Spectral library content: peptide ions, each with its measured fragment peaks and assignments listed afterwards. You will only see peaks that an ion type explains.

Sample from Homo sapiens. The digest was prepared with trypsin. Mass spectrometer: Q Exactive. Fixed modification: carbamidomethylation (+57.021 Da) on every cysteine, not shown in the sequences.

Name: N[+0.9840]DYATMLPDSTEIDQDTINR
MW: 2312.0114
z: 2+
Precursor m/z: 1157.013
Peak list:
1747.83   1 [y15], 1616.77   19 [y14], 1503.69   100 [y13], 1485.68   4 [y13-H2O], 1406.65   2 [y12], 1291.62   9 [y11], 1204.58   4 [y10], 1085.53   2 [y9-H2O]
974.48   3 [y8], 861.41   4 [y7], 810.34   4 [b7], 792.33   4 [b7-H2O], 746.38   7 [y6], 697.24   4 [b6], 679.24   11 [b6-H2O], 566.21   3 [b5]
548.20   8 [b5-H2O], 503.29   4 [y4], 465.16   2 [b4], 394.12   3 [b3], 175.12   3 [y1]
//
Certainty: near certain

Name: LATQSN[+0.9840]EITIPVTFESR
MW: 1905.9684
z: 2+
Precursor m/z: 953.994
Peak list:
1704.82   1 [y15-H2O], 1493.75   38 [y13], 1406.71   22 [y12], 1291.68   11 [y11], 1162.65   32 [y10], 1054.53   3 [b10-H2O], 1049.56   41 [y9], 948.51   8 [y8]
941.46   3 [b9-H2O], 858.41   2 [b8], 835.43   100 [y7], 745.34   4 [b7], 738.38   1 [y6], 728.31   1 [b7-NH3], 727.33   2 [b7-H2O], 639.31   7 [y5]
538.26   1 [y4], 414.23   1 [b4], 396.22   3 [b4-H2O], 391.19   3 [y3], 317.14   2 [int(TQS)], 268.16   1 [b3-H2O], 262.15   4 [y2], 230.11   6 [int(TQ)]
185.13   5 [b2], 175.12   1 [y1], 157.13   1 [a2]
//
Certainty: near certain

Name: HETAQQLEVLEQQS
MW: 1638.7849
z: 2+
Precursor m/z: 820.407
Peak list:
1534.74   3 [b13], 1278.63   23 [b11], 1149.59   30 [b10], 1036.50   69 [b9], 1019.48   3 [b9-NH3], 1018.49   4 [b9-H2O], 937.43   100 [b8], 808.39   22 [b7]
695.31   29 [b6], 567.25   12 [b5], 518.76   15 [b9²⁺], 439.19   4 [b4], 404.70   16 [b7²⁺], 371.19   9 [int(QLE)], 368.15   7 [b3], 267.11   5 [b2]
239.11   3 [a2]
//
Certainty: very likely